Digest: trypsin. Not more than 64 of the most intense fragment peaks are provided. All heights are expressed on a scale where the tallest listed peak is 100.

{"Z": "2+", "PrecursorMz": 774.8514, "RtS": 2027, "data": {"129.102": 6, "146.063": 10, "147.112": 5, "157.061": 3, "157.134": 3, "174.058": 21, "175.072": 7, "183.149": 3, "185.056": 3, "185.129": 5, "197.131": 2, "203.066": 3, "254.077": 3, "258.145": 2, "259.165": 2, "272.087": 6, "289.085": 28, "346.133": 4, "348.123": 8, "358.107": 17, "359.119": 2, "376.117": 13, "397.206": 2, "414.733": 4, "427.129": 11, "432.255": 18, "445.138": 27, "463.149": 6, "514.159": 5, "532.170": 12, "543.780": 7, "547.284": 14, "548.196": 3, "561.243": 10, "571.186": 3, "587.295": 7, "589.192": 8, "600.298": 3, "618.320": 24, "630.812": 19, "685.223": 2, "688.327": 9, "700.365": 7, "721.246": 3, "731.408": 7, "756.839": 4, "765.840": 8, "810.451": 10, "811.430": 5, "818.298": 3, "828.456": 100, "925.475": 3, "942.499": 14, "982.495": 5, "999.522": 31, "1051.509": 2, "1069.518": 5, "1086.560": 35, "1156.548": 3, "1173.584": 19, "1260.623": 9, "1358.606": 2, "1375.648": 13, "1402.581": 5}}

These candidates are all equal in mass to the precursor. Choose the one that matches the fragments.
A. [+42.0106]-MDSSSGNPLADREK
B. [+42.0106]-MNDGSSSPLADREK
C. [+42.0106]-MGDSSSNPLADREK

A

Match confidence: 0.99
Interpreted peaks: [(828.46, "y7"), (1086.56, "y10"), (999.52, "y9"), (289.09, "b2"), (445.14, "b4-H2O"), (618.32, "y5"), (174.06, "b1"), (1173.58, "y11"), (630.81, "y12 2+"), (432.26, "y3"), (358.11, "b3-H2O"), (942.50, "y8"), (547.28, "y4"), (376.12, "b3"), (1375.65, "y13"), (532.17, "b5-H2O"), (146.06, "a1"), (810.45, "y7-H2O"), (1260.62, "y12"), (688.33, "y13 2+"), (589.19, "b6-H2O"), (348.12, "a3"), (765.84, "parent-H2O 2+"), (731.41, "y6"), (175.07, "SS internal"), (543.78, "y10 2+"), (587.30, "y11 2+"), (129.10, "y1-H2O"), (463.15, "b4"), (147.11, "y1"), (811.43, "y7-NH3"), (1402.58, "b13"), (982.50, "y9-NH3"), (185.13, "LA internal"), (1069.52, "y10-NH3"), (414.73, "y7 2+"), (346.13, "SSGN internal"), (1156.55, "y11-NH3"), (925.48, "y8-NH3"), (157.06, "SS-H2O internal"), (203.07, "DS internal"), (721.25, "b7"), (818.30, "b8"), (185.06, "DS-H2O internal"), (157.13, "LA-CO internal"), (397.21, "PLAD internal"), (258.15, "y2-H2O"), (1358.61, "y13-NH3")]